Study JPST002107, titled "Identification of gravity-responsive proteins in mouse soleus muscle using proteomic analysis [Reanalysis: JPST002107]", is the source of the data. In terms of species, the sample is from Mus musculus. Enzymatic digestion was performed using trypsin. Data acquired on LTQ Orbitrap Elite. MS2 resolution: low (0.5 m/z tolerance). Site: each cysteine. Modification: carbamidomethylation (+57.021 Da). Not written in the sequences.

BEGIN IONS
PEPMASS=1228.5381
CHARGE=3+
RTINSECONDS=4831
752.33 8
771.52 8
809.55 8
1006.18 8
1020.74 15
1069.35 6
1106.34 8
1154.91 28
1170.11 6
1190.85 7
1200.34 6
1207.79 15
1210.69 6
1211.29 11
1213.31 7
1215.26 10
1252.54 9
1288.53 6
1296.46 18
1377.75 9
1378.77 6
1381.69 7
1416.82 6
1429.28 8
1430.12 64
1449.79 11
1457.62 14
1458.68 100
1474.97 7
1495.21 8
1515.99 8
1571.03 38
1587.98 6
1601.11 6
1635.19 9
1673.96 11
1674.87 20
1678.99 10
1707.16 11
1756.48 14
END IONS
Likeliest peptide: GSQGSQGPAGPP[+15.9949]GP[+15.9949]P[+15.9949]GPP[+15.9949]GPP[+15.9949]GVSGGGYDFGFEGDFYR, probability 10% or GSQGSQGPAGP[+15.9949]P[+15.9949]GPP[+15.9949]GPP[+15.9949]GPP[+15.9949]GVSGGGYDFGFEGDFYR, probability 10% or GSQGSQGPAGPP[+15.9949]GPP[+15.9949]GP[+15.9949]P[+15.9949]GPP[+15.9949]GVSGGGYDFGFEGDFYR, probability 5% or none of these, probability 75%
Peak labels (top candidate):
809.55 b10-H2O+
1006.18 b23++
1020.74 y19++
1069.35 b25-H2O++
1207.79 b14+
1252.54 y10+
1377.75 b16+
1378.77 b16+ M+1
1429.28 y28++
1449.79 b32++
1457.62 y29++ or b17-NH3+
1474.97 b17+
1587.98 b18+
1673.96 y15+ or b36++